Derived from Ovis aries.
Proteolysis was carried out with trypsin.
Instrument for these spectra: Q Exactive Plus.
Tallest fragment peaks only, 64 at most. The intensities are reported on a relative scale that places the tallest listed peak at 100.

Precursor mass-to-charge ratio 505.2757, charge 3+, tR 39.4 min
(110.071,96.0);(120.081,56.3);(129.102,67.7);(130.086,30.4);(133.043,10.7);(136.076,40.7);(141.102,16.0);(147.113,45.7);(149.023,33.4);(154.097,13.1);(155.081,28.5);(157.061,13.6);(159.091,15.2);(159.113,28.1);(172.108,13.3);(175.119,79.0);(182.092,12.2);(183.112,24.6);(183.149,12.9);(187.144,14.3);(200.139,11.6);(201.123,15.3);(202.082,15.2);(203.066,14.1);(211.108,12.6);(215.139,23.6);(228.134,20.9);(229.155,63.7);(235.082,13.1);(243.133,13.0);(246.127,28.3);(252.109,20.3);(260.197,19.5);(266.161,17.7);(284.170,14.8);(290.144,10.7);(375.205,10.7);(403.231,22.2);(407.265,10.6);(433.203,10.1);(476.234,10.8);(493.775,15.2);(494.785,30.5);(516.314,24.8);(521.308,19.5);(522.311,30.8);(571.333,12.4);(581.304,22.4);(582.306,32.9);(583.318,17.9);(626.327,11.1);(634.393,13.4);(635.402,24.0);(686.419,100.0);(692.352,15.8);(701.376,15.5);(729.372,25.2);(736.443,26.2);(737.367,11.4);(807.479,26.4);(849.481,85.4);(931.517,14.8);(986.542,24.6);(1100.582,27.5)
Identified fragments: 110.07 (imm. H); 136.08 (imm. Y); 175.12 (y1); 200.14 (a2); 211.11 (b2-NH3); 228.13 (b2); 290.14 (y2); 403.23 (y3); 493.78 (y8²⁺); 516.31 (y4); 686.42 (y6); 692.35 (y12-NH3²⁺); 849.48 (y7); 986.54 (y8); 1100.58 (y9)
Leading candidate: INSVNHYGLLIDR - 99%
Mods: none | Precursor mass error: +0.3 ppm | Explained intensity: 35% | Bond coverage: 9 of 12 | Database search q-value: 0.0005 | Peptide ends: one end was not made by the enzyme | Order taken from the database: I1-N2, S3-V4, G8-L9